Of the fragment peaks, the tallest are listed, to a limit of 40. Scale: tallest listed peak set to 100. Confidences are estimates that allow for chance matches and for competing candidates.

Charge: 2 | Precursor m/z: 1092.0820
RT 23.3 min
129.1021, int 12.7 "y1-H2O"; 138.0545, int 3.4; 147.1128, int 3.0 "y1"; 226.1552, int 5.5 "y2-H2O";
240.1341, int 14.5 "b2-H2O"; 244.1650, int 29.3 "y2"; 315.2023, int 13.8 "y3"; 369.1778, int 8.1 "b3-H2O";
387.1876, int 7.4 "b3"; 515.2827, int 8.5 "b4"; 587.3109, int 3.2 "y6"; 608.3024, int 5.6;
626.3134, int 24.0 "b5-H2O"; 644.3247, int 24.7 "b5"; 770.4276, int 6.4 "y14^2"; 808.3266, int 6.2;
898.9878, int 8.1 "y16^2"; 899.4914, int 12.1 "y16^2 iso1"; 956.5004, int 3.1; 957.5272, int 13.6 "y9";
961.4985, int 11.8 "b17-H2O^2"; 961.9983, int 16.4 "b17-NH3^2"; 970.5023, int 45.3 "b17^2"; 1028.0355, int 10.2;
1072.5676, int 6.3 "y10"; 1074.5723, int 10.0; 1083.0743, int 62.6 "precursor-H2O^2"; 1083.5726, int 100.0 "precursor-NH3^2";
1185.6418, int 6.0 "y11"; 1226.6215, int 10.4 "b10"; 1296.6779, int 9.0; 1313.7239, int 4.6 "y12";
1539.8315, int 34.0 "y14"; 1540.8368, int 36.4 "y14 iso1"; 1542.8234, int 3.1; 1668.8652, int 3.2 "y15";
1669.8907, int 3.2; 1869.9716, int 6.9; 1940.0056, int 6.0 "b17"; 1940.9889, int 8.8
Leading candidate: EKEKEPEKLDKLENSAAPK
Assignment confidence: 0.99
Alternatives: none
Monoisotopic mass: 2182.1481 Da
Source protein: Splicing factor 3B subunit 2 (SF3B2, Q13435)
Residues: 402-420
Order taken from the database: E1-E3, P6-E7, K11-E13, N14-A16

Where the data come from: The sample derives from Homo sapiens. Experimental condition: extract: whole proteome; method: triplex SILAC (light/medium/heavy), basic reversed-phase fractionation, Q Exactive; silac mix: light lenalidomide 1 uM, medium lenalidomide 10 uM, heavy DMSO; fraction: 08. Proteolytic enzyme: trypsin. Acquired with HCD fragmentation.